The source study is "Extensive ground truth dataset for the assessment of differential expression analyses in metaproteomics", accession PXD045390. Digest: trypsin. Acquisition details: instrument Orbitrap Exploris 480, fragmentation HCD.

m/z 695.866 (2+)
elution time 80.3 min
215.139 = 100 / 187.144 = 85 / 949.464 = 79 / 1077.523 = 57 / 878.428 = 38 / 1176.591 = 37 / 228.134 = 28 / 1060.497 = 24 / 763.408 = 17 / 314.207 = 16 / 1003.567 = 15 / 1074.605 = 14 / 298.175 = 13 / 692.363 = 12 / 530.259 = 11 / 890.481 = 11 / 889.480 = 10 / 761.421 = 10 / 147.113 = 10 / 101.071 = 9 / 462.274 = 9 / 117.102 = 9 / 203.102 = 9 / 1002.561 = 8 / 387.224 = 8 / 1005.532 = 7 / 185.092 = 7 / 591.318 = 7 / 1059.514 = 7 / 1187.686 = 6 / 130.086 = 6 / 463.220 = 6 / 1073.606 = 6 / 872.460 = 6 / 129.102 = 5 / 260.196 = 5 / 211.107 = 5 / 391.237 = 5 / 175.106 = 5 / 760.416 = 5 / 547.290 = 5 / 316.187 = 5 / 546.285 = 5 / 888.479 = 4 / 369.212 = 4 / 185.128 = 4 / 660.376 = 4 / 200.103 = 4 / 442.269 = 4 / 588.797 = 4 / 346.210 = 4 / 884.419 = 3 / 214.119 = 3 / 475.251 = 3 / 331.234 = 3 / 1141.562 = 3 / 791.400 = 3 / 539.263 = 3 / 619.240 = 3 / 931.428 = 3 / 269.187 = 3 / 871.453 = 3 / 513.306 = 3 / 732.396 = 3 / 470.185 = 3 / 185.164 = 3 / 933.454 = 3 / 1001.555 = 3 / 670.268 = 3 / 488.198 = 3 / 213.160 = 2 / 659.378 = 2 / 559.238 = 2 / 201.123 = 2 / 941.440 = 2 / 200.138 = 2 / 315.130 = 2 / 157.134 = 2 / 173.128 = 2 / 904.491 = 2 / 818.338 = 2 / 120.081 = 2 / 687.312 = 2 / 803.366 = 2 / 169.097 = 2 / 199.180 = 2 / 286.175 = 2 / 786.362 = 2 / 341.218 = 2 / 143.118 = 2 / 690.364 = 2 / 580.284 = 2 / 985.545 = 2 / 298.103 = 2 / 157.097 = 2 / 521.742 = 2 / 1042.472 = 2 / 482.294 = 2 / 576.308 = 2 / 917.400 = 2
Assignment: TLVQADATEAMLK
Match probability: 99%
Mods: none | Monoisotopic mass: 1389.7174 Da | Cleavages seen: 11 of 12 | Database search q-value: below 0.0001 | Precursor neutral mass: 1389.717 Da | Order not fixed by the main ion series: T1-L2
Assigned peaks: 101.071 -> immonium Q, 129.102 -> y1-H2O+, 130.086 -> y1-NH3+, 147.113 -> y1+, 185.164 -> internal LV-CO, 187.144 -> a2+, 200.103 -> internal QA, 200.138 -> internal VQ-CO, 213.160 -> internal LV, 215.139 -> b2+, 228.134 -> internal VQ, 260.196 -> y2+, 314.207 -> b3+, 315.130 -> internal QAD, 341.218 -> internal LVQ, 391.237 -> y3+, 442.269 -> b4+, 462.274 -> y4+, 513.306 -> b5+, 530.259 -> y10-H2O++, 539.263 -> y10++, 580.284 -> y11-NH3++, 588.797 -> y11++, 591.318 -> y5+, 692.363 -> y6+, 763.408 -> y7+, 878.428 -> y8+, 949.464 -> y9+, 1059.514 -> y10-H2O+, 1060.497 -> y10-NH3+, 1077.523 -> y10+, 1176.591 -> y11+
Looks chimeric with: TTLALQTIAEAQK, charge 2, m/z 694.40; its peaks: 203.102 -> b2+, 316.187 -> b3+, 346.210 -> y3+, 387.224 -> b4+, 475.251 -> y4+, 546.285 -> y5+, 760.416 -> y7+, 888.479 -> y8+, 1001.555 -> y9+